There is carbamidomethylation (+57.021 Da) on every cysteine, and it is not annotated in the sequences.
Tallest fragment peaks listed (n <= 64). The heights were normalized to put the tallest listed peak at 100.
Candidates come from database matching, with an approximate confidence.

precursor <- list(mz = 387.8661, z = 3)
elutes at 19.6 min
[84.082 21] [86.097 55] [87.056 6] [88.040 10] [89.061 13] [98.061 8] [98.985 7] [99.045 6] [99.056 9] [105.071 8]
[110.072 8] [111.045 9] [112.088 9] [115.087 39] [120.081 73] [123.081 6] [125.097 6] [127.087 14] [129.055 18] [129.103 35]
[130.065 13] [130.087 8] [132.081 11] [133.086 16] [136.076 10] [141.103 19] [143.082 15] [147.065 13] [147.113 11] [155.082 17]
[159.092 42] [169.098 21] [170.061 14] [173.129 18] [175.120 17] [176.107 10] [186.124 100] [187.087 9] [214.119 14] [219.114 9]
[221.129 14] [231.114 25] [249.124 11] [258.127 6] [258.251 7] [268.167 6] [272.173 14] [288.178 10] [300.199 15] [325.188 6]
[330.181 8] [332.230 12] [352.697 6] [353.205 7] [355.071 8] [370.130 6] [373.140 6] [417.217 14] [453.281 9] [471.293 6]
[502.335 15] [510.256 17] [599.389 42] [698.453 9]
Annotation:
ion	m/z
imm(R-17)	112.088
a2	115.087
imm(F)	120.081
b2	143.082
imm(W)	159.092
y1	175.120
y2	272.173
y4^2	288.178
y5^2	352.697
y6^2	417.217
y7^2	510.256
Best match: AAWEEFRPR (0.99)
PTMs: none; Molecular formula: C53H76N16O14; Calculated monoisotopic mass: 1160.5727 Da; Precursor mass error: +3.2 ppm; Explained intensity: 25%; Bond coverage: 6 of 8; Protein's organism: Nitrospira moscoviensis; Precursor neutral mass: 1160.576 Da

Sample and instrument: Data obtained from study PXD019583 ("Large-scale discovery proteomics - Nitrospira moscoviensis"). Origin (species): Nitrospira moscoviensis. The sample: strain: M-1; genome: NZ_CP011801.1; material: cells; medium: NOB mineral salts medium with nitrite; setting: membrane bioreactor, steady state; extract: membrane protein fraction (DDM solubilised). enzyme=trypsin. MS instrument: Q Exactive.